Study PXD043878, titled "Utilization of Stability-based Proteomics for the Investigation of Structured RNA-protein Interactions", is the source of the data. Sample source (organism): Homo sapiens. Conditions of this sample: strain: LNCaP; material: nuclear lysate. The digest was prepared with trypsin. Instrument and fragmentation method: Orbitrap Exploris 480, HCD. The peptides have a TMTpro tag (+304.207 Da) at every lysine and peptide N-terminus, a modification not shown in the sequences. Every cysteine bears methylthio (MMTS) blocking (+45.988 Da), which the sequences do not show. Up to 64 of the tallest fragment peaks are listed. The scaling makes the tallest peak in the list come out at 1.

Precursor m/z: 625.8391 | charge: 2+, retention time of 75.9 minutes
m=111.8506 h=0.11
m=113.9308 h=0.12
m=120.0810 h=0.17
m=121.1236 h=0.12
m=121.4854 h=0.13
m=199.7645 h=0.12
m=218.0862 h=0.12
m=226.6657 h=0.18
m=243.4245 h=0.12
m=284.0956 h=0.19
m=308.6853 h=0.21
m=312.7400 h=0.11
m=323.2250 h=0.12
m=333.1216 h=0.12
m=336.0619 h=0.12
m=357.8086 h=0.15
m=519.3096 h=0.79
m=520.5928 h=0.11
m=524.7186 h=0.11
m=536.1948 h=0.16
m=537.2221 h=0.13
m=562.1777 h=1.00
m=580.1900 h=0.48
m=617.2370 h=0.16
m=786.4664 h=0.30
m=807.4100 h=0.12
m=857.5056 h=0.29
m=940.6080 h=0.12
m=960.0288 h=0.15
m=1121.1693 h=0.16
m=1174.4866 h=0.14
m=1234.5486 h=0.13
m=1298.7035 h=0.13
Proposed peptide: DVPIGAIIC
Posterior probability: 0.50
Observed mass: 1249.664 Da
Annotated peaks:
b2: 519.3096
b5: 786.4664
b6: 857.5056